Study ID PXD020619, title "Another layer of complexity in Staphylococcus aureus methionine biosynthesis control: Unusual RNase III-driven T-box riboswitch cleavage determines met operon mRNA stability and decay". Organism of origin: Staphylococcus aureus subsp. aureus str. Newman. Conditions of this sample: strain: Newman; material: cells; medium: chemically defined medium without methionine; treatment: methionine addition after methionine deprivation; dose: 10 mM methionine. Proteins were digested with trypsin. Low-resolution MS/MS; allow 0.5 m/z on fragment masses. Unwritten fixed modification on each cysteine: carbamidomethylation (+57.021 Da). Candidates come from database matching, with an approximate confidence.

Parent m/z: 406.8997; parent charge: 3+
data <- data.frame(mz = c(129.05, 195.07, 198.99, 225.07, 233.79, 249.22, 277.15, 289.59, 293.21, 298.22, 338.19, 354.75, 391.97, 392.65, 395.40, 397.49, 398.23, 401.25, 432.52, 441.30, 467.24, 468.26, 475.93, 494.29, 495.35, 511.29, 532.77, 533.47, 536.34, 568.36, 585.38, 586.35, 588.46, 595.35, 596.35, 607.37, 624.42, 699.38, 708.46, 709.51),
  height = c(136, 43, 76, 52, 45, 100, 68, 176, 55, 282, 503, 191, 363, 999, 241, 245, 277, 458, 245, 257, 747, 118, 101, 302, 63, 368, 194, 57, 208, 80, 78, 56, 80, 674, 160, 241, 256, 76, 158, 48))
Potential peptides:
* (+26)-KNEIIKEYR (0.70)
Peak annotations: y3 (467.24), y4 (595.35), y2 (338.19), parent-H2O^3 (401.25), b4 (511.29), y4^2 (298.22), b3 (398.23), b7^2 (441.30), b5 (624.42), b7-H2O^2 (432.52), b5-NH3 (607.37), y8^2 (532.77), y5^2 (354.75), y4 M+1 (596.35), y5 (708.46), y3 M+1 (468.26), y7^2 (475.93), y5 M+1 (709.51)